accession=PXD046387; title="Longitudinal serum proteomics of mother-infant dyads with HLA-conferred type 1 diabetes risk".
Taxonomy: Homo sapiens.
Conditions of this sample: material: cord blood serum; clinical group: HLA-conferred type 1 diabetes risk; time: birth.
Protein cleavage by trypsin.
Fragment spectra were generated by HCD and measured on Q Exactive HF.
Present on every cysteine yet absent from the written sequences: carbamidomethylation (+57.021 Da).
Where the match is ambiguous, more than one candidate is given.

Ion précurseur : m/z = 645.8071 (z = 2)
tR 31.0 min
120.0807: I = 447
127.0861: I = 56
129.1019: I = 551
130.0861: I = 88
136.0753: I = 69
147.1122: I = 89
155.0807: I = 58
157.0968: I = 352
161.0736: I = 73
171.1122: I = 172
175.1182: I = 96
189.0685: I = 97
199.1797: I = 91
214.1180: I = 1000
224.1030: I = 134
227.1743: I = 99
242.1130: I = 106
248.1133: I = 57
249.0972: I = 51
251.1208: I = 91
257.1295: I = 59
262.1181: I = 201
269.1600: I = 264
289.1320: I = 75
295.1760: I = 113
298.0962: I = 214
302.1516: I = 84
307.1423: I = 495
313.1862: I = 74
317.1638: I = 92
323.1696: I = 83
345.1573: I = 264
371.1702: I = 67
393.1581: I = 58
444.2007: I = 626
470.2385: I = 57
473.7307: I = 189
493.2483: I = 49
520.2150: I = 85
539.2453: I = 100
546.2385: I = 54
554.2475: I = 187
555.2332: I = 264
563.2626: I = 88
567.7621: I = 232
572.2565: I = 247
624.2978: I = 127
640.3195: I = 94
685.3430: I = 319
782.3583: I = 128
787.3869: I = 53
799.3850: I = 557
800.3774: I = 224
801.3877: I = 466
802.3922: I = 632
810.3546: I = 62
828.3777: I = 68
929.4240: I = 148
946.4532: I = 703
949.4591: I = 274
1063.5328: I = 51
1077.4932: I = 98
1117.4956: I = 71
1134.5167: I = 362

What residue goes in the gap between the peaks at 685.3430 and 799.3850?
The match is asparagine (N): gap 114.0420, residue mass 114.0429.

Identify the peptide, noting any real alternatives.
(carb)-LGMFNIQHCK (good)

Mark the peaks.
Imm-F = 120.08; a1 = 129.10; y1-NH3 = 130.09; y1 = 147.11; b1 = 157.10; int GM-CO = 161.07; int GM = 189.07; b2 = 214.12; int FN = 262.12; y2-H2O = 289.13; int HC = 298.10; y2 = 307.14; a3 = 317.16; b3 = 345.16; int MFN = 393.16; y3 = 444.20; y7^2+ = 473.73; int NIQH = 493.25; y8^2+ = 539.25; y4-H2O = 554.25; y4-NH3 = 555.23; y9^2+ = 567.76; y4 = 572.26; y5 = 685.34; y6-NH3 = 782.36; y6 = 799.39; y7-NH3 = 929.42; y7 = 946.45; y8 = 1077.49; y9-NH3 = 1117.50; y9 = 1134.52

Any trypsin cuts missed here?
Zero.

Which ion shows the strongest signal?
The identity of the m/z 214.1180 peak is b2: the first 2 residues (LG), charge 1+.

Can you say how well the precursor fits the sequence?
m/z calculated: 645.8077. Resulting error: -1.0 ppm.

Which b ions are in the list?
b1, b2 and b3.